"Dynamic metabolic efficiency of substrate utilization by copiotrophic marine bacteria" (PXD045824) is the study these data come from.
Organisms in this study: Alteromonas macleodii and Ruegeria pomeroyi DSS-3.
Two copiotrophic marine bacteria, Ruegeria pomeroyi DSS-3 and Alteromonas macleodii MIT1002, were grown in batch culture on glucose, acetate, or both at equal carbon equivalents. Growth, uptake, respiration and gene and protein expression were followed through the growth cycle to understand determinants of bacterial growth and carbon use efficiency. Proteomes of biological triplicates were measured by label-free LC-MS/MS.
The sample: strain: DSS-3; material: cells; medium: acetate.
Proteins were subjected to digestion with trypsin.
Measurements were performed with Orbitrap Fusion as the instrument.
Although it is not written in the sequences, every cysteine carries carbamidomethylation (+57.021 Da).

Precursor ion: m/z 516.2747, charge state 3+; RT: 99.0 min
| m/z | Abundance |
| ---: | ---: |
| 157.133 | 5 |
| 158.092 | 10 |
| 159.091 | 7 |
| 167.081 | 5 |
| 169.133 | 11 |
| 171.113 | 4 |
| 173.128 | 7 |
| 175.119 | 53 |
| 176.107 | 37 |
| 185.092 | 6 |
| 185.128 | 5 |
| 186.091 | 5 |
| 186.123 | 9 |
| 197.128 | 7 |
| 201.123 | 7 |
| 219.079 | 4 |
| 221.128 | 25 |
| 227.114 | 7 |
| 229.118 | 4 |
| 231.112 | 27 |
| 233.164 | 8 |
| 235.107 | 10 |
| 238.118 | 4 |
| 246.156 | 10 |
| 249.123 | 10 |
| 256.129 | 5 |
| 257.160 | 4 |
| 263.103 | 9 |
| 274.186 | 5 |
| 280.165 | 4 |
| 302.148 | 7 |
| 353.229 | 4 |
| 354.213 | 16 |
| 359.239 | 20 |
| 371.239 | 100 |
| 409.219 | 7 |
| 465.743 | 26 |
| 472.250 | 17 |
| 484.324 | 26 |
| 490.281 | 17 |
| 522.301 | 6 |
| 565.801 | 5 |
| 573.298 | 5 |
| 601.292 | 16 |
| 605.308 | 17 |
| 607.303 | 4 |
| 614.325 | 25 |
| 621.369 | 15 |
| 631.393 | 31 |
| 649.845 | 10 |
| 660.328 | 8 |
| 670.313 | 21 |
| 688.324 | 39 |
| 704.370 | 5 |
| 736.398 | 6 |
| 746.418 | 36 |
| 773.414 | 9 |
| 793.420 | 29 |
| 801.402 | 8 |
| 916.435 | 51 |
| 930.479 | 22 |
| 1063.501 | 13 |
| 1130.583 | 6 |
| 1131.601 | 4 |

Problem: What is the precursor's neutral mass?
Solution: Using (m/z − 1.00728) × 3, the mass is 1545.802 Da.

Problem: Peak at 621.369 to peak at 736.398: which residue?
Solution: Observed 115.029, residue mass 115.027, matched to aspartate (D).

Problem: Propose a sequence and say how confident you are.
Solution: FTAPSLHGDVLSFR
Estimated confidence: high

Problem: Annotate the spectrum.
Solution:
  175.119 y1+
  793.420 y7+
  231.112 b2-H2O+
  465.743 y8++
  614.325 y11++
  221.128 a2+
  930.479 y8+
  621.369 y5+
  649.845 y12++
  249.123 b2+
  158.092 y1-NH3+
  409.219 y3+
  302.148 b3-H2O+
  736.398 y6+
  522.301 y4+
  565.801 y10++
  256.129 APS internal
  238.118 APS-H2O internal
Further peaks fit a co-eluting peptide: SRIDESLDFIPVR (3+, m/z 516.28): y2+ 274.186, y3+ 371.239, b4+ 472.250, y4+ 484.324, b5+ 601.292, y5+ 631.393, b6+ 688.324, y6+ 746.418, b8+ 916.435, b9+ 1063.501